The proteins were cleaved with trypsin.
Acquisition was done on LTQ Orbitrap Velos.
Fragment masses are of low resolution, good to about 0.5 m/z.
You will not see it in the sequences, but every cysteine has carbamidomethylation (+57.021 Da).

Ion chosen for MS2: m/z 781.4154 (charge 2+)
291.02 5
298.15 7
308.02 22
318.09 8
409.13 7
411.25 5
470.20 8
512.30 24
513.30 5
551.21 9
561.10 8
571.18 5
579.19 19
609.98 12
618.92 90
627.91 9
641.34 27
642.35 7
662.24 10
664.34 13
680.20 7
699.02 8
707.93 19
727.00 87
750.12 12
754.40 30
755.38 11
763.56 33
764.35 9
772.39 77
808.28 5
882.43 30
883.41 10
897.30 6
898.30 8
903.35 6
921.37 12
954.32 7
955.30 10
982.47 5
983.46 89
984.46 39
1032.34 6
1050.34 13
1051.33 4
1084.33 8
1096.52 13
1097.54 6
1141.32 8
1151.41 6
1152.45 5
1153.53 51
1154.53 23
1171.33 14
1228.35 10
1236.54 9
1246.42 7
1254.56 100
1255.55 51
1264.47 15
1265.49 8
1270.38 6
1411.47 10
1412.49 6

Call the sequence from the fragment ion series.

The precursor at m/z 781.4154, charge 2+, has a neutral mass of 1560.816 Da.

From a start of water plus a proton (19.018), the y ions read from the C-terminal end:
y(n) 298.15: +279.13 = a stretch of undetermined residues
y(n) 411.25: +113.10 = L/I
y(n) 512.30: +101.05 = T
y(n) 641.34: +129.04 = E
y(n) 754.40: +113.06 = L/I
y(n) 882.43: +128.03 = K/Q
y(n) 983.46: +101.03 = T
y(n) 1096.52: +113.06 = L/I
y(n) 1153.53: +57.01 = G
y(n) 1254.56: +101.03 = T
Whole peptide (MH+) minus the last y ion: 307.26 = a gap that may be C(+57.02) + F, or C(+57.02) + M(+15.99) (this step gives no order)

Beginning at a proton (1.007), read the b ions from the N-terminus:
b2 308.02: +307.01 = a gap that may be C(+57.02) + F, or C(+57.02) + M(+15.99) (this step gives no order)
b3 409.13: +101.11 = T
b5 579.19: +170.06 = a gap that may be A + V, or G + L/I (this step gives no order)
b6 680.20: +101.01 = T
b7 808.28: +128.08 = K/Q
b8 921.37: +113.09 = L/I
b9 1050.34: +128.97 = E
b10 1151.41: +101.07 = T
b11 1264.47: +113.06 = L/I
b12 1411.47: +147.00 = F
What remains between the final b ion and the whole peptide (MH+, less water)? 132.34 = a stretch of undetermined residues

The steps fix [gap 307.01]TGLT(K/Q)LETLF[gap 132.34], where a mass stands for residues that they leave open. L is written for L/I.

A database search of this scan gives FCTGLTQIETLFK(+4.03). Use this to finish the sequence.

307.01 = FC(+57.02) (calculated 307.099)
132.34 = K(+4.03) (calculated 132.120)
The peptide's calculated mass is 1560.816 Da.

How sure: 0.99
Assignments: y2 at 298.15, y3 at 411.25, y4 at 512.30, y5 at 641.34, y6 at 754.40, y7 at 882.43, y8 at 983.46, y9 at 1096.52, y10 at 1153.53, y11 at 1254.56, y11^2 at 627.91, y12^2 at 707.93, b2 at 308.02, b3 at 409.13, b5 at 579.19, b6 at 680.20, b7 at 808.28, b8 at 921.37, b9 at 1050.34, b10 at 1151.41, b11 at 1264.47, b12 at 1411.47, y11-18^2 at 618.92, y12-18^2 at 699.02, b2-17 at 291.02, b5-18 at 561.10, b6-18 at 662.24, b8-18 at 903.35, b9-18 at 1032.34, b11-18 at 1246.42, a5 at 551.21, a11 or y11-18 at 1236.54, precursor-18^2 at 772.39, y4+i at 513.30, y5+i at 642.35, y6+i at 755.38, y7+i at 883.41, y8+i at 984.46, b9+i at 1051.33, y9+i at 1097.54, b10+i at 1152.45, y10+i at 1154.53, y11+i at 1255.55, b11+i at 1265.49, b12+i at 1412.49